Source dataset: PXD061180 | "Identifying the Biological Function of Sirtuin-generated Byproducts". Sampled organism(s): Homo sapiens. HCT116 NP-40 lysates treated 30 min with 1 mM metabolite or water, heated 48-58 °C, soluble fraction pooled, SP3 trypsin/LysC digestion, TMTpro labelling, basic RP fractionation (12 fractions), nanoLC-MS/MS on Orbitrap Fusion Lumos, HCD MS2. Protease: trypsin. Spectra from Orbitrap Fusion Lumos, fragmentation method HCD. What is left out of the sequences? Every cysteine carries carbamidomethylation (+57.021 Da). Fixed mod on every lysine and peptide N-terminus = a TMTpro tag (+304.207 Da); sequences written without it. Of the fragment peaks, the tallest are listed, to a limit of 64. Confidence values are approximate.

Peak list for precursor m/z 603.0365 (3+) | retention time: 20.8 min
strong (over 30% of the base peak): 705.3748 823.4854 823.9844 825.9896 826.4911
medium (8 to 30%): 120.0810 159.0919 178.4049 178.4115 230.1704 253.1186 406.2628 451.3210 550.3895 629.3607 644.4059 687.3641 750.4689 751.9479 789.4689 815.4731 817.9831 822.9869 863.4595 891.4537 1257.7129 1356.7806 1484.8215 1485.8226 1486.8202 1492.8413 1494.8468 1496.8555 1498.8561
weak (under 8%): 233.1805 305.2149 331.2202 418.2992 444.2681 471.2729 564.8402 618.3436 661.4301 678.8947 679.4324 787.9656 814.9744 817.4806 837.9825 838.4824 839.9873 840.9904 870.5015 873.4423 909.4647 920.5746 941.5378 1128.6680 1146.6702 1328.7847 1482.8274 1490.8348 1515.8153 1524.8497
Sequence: LSRPEAVAEVK, 99%
Modified residues: only the fixed ones
Intensity explained: 20%
Organism: Homo sapiens
Measured neutral mass: 1806.088 Da
Order not fixed by the main ion series: S2-R3, P4-E5, A6-V7
Peak assignments: 305.2149 is intact tag | 331.2202 is b3^2+ | 418.2992 is b1 | 444.2681 is b5^2+ | 451.3210 is y1 | 471.2729 is b6-NH3^2+ | 550.3895 is y2 | 564.8402 is b8^2+ | 629.3607 is b9^2+ | 644.4059 is b3-NH3 | 661.4301 is b3 | 678.8947 is b10^2+ | 679.4324 is y3 | 750.4689 is y4 | 870.5015 is b5-NH3 | 920.5746 is y6 | 941.5378 is b6-NH3 | 1128.6680 is b8 | 1146.6702 is y8 | 1257.7129 is b9 | 1328.7847 is a10 | 1356.7806 is b10